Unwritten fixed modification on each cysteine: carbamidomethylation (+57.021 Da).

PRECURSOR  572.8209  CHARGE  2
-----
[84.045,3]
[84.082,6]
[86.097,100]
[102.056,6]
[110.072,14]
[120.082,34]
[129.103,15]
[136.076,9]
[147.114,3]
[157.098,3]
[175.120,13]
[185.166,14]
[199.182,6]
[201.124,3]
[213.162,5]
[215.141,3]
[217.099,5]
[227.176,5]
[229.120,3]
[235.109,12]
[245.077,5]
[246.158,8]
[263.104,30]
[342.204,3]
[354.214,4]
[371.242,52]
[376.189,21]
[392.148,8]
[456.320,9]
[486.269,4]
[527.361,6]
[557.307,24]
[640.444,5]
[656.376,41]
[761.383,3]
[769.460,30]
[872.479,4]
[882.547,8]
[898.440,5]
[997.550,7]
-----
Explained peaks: 175.120 = y1 | 371.242 = y3 | 486.269 = y4 | 557.307 = y5 | 656.376 = y6 | 769.460 = y7 | 882.547 = y8 | 263.104 = b2 | 376.189 = b3 | 354.214 = y3-NH3 | 235.109 = a2 | 185.166 = internal LV-CO | 199.182 = internal IL-CO | 201.124 = internal DI-CO | 213.162 = internal LV | 227.176 = internal IL | 229.120 = internal DI | 342.204 = internal DIL | 86.097 = imm(L/I) | 120.082 = imm(F)
Proposed peptide: FDILVADPVR
Assignment confidence: 0.99
Lower-ranked matches: -
Modified residues: none
Molecular formula: C53H85N13O15
Precursor mass error: -1.4 ppm
Bond coverage: 7 of 9
From protein: Aminodeoxychorismate synthase component 1 (pabB, A0A7H8UKS6)
Residues: 46-55
Protein's organism: Enterobacter cloacae
Measured neutral mass: 1143.627 Da
Order taken from the database: F1-D2, P8-V9

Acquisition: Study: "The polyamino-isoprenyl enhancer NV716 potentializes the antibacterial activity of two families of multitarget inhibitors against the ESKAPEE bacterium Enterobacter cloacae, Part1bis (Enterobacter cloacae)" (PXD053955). The sample derives from Enterobacter cloacae. Digestion of the proteins employed trypsin. Note that the instrument was Q Exactive Plus. Charge deconvolution was applied to those fragments whose charge was readable.